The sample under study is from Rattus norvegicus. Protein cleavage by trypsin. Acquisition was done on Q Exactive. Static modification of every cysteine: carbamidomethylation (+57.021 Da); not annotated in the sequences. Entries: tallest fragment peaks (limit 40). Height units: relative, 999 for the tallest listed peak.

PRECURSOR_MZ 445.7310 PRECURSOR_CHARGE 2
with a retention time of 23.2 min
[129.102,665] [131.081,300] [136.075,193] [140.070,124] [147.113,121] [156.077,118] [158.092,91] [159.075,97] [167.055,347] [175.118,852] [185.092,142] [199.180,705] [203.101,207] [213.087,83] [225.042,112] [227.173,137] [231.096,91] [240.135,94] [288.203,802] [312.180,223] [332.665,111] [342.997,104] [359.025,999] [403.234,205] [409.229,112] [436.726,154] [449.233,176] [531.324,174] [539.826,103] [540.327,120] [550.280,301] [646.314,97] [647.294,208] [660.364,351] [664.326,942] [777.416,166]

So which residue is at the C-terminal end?
R (arginine).

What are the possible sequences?
ETEKDLR
Estimated confidence: 0.99

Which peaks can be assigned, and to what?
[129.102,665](unknown) [131.081,300](unknown) [136.075,193](unknown) [140.070,124](unknown) [147.113,121](unknown) [156.077,118](unknown) [158.092,91](y1-NH3) [159.075,97](unknown) [167.055,347](unknown) [175.118,852](y1) [185.092,142](unknown) [199.180,705](unknown) [203.101,207](a2) [213.087,83](b2-H2O) [225.042,112](unknown) [227.173,137](unknown) [231.096,91](b2) [240.135,94](unknown) [288.203,802](y2) [312.180,223](unknown) [332.665,111](unknown) [342.997,104](unknown) [359.025,999](unknown) [403.234,205](y3) [409.229,112](unknown) [436.726,154](precursor-H2O^2) [449.233,176](unknown) [531.324,174](y4) [539.826,103](unknown) [540.327,120](unknown) [550.280,301](unknown) [646.314,97](unknown) [647.294,208](unknown) [660.364,351](y5) [664.326,942](unknown) [777.416,166](unknown)

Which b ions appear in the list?
b2.